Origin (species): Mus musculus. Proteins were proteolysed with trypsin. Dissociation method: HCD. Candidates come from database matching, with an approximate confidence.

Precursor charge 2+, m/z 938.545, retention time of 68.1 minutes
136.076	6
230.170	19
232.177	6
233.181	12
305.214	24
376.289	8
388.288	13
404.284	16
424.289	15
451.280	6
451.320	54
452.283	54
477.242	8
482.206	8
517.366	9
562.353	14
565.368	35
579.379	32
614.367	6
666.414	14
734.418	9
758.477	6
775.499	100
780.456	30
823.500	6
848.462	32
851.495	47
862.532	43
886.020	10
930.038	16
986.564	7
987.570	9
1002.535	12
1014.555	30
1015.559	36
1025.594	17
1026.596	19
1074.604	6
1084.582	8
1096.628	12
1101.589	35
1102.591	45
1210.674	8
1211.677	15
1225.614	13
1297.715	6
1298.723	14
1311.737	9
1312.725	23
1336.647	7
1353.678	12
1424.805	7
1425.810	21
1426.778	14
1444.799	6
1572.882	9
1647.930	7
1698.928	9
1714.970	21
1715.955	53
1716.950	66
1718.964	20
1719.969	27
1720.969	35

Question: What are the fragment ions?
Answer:
* 136.076 = Imm-Y
* 305.214 = tag ion
* 424.289 = a1
* 451.320 = y1
* 452.283 = b1
* 562.353 = y2-NH3
* 565.368 = b2
* 579.379 = y2
* 666.414 = b3
* 758.477 = y4-NH3
* 775.499 = y4
* 780.456 = b4
* 823.500 = a5
* 851.495 = b5
* 862.532 = y5
* 930.038 = parent-NH3^2
* 986.564 = a6
* 987.570 = a6 isotope
* 1014.555 = b6
* 1015.559 = b6 isotope
* 1025.594 = y6
* 1026.596 = y6 isotope
* 1096.628 = y7
* 1101.589 = b7
* 1102.591 = b7 isotope
* 1210.674 = y8
* 1297.715 = b9
* 1424.805 = y10

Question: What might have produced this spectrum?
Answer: [TMTpro]-FLTNAYSPVQK[TMTpro] (confidence 0.99)

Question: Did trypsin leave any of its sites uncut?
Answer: None were missed.